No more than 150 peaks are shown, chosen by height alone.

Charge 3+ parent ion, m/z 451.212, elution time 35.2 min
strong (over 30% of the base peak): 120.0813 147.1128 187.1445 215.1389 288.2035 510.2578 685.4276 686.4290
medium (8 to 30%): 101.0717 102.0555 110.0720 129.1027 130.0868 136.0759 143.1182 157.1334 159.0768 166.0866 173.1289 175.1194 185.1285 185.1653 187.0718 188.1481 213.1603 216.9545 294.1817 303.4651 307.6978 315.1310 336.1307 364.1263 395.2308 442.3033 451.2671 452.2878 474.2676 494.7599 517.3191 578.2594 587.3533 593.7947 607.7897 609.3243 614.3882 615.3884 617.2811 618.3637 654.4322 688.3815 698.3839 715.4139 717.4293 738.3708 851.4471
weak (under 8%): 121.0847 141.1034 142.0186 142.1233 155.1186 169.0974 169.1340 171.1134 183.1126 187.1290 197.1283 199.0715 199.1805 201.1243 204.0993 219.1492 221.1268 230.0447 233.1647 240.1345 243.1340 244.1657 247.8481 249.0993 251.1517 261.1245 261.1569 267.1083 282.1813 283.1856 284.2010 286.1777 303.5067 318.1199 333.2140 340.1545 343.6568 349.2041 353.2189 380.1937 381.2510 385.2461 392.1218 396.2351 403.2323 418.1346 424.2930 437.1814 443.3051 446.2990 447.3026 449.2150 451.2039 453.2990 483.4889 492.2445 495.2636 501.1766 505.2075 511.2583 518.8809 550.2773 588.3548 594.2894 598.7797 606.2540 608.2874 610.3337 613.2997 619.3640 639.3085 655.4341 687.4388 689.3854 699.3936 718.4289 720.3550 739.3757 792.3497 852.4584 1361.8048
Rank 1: M[+15.9949]SEHLEVDTFK
Estimated confidence: high, 99%
PTMs: oxidation on M1
Formula: C58H90N14O21S
Cleavages seen: 8 of 10
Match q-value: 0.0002
Source protein: RE12890p (BcDNA:RE12890, Q8MZ22)
Position in protein: 382-392
Protein's organism: Drosophila melanogaster
Precursor neutral mass: 1350.614 Da
Peak annotations: 102.0555 is immonium E | 110.0720 is immonium H | 120.0813 is immonium F | 121.0847 is immonium F isotope | 129.1027 is y1-H2O | 130.0868 is y1-NH3 | 147.1128 is y1 | 294.1817 is y2 | 380.1937 is internal EHL | 395.2308 is y3 | 396.2351 is y3 isotope | 437.1814 is b4-CH4SO | 492.2445 is y4-H2O | 494.7599 is y8 2+ | 495.2636 is y8 2+ isotope | 501.1766 is b4 | 510.2578 is y4 | 511.2583 is y4 isotope | 550.2773 is y9-H2O 2+ | 593.7947 is y10-H2O 2+ | 609.3243 is y5 | 720.3550 is y6-H2O | 738.3708 is y6 | 739.3757 is y6 isotope | 851.4471 is y7

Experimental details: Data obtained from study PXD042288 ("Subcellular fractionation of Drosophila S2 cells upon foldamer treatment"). Taxon: Drosophila melanogaster. Experimental condition: material: cultured cells; medium: Schneider's Drosophila medium; time: 48 h. Enzyme: trypsin. Instrument = Q Exactive HF; fragmentation = HCD.